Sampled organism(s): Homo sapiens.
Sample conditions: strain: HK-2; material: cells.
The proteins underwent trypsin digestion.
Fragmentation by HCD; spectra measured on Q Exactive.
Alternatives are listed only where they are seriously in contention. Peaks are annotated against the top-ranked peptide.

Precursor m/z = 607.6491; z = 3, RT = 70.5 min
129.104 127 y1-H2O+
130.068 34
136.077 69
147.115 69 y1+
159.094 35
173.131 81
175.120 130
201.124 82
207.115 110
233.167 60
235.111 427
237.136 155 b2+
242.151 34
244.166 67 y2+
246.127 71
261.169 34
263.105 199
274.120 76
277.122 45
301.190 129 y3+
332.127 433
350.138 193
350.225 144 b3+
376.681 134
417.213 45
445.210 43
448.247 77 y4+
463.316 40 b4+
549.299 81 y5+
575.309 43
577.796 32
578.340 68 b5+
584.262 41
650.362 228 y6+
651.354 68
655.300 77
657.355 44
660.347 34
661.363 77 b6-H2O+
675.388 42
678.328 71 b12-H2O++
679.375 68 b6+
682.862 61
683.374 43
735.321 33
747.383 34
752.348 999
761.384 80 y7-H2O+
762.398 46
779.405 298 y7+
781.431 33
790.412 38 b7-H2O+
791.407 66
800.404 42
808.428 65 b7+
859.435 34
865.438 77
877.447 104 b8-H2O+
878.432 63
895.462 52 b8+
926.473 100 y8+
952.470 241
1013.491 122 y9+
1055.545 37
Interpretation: VHILDTESFETTFGPK [almost certain, 99%]
Calculated monoisotopic mass: 1819.8992 Da
Precursor error: +14.4 ppm
Intensity explained: 33%
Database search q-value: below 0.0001
Protein: Nucleolar GTP-binding protein 2 (GNL2, Q13823)
Order not shown by the fragments: V1-H2